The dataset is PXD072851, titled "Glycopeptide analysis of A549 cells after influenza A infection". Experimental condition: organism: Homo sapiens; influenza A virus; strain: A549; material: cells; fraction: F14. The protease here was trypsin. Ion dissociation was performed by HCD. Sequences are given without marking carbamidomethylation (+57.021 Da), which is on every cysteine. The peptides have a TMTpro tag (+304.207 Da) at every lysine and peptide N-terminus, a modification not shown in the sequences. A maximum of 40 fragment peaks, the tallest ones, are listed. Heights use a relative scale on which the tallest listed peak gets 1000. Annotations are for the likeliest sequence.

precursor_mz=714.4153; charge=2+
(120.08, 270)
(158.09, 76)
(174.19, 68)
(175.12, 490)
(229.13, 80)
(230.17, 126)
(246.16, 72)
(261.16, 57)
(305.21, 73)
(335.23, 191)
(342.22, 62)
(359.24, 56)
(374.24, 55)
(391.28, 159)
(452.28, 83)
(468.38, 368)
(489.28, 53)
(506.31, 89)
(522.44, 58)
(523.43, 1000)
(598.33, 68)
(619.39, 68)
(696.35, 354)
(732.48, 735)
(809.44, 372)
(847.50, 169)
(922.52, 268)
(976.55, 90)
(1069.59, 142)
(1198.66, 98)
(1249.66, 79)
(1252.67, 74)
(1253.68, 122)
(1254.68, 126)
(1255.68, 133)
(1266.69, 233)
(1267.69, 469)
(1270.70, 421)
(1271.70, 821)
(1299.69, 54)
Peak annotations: 120.08 immonium F, 158.09 y1-17, 175.12 y1, 229.13 y2-17, 246.16 y2, 261.16 int IF, 305.21 intact tag, 342.22 y3-17, 359.24 y3, 374.24 int LIF, 452.28 b1, 489.28 y4-17, 506.31 y4, 619.39 y5, 696.35 b3, 732.48 y6, 809.44 b4, 847.50 y7, 922.52 b5, 976.55 y8, 1069.59 b6
Peptide: FEDLIFLAR (confidence 99%)
Modifications: only the fixed ones
Formula: C62[13C]7H107N13[15N]2O17
Theoretical neutral mass: 1426.8145 Da
Error: +1.1 ppm
Bonds covered: 8 of 8
Protein: Nucleoprotein (NP, A0A516TQ93)
Organism: Influenza A
Precursor neutral mass: 1426.816 Da
Termini: one end was not made by the enzyme